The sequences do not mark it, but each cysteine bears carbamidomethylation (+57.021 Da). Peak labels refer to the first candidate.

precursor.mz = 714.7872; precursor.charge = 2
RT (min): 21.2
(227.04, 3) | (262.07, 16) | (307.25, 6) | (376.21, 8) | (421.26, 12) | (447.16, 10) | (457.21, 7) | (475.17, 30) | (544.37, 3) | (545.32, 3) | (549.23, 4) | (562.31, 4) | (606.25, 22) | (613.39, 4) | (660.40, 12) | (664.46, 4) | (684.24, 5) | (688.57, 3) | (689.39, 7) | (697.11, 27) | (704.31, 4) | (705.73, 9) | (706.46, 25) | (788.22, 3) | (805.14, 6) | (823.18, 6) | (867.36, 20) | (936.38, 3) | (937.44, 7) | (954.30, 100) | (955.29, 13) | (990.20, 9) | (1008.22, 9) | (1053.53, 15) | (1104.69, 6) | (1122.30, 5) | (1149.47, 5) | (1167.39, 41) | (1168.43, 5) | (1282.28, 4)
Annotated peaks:
307.25: y(2)
421.26: y(3)
549.23: y(4)
606.25: y(5)
867.36: y(7)
954.30: y(8)
1053.53: y(9)
1167.39: y(10)
664.46: y(11)(2+)
262.07: b(2)
376.21: b(3)
475.17: b(4)
562.31: b(5)
823.18: b(7)
1008.22: b(9)
1122.30: b(10)
1282.28: b(11)
689.39: y(6)-H2O
936.38: y(8)-H2O
937.44: y(8)-NH3
1149.47: y(10)-H2O
457.21: b(4)-H2O
544.37: b(5)-H2O
545.32: b(5)-NH3
704.31: b(6)-H2O
805.14: b(7)-H2O
990.20: b(9)-H2O
447.16: a(4)
705.73: precursor-H2O(2+)
955.29: y(8)+i
1168.43: y(10)+i
Best match: TCNVSCTGQNCK
Reliability: 0.99
Mods: only the fixed ones | Elemental formula: C52H89N19O22S3 | Calculated monoisotopic mass: 1427.5592 Da | Precursor error: +0.5 ppm | Intensity explained: 82% | Protein: Spider silk-constituting element SpiCE-NMa2A5 (SpiCE-NMa2A5, A0A8X6USZ9) | Residues: 55-66 | Neutral mass: 1427.560 Da | Peptide ends: one end was not made by the enzyme

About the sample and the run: Sample organism: Nephila pilipes. The sample: material: dragline silk. enzyme=trypsin. These spectra were measured on LTQ Orbitrap. The fragment scans are low resolution (about ±0.5 m/z).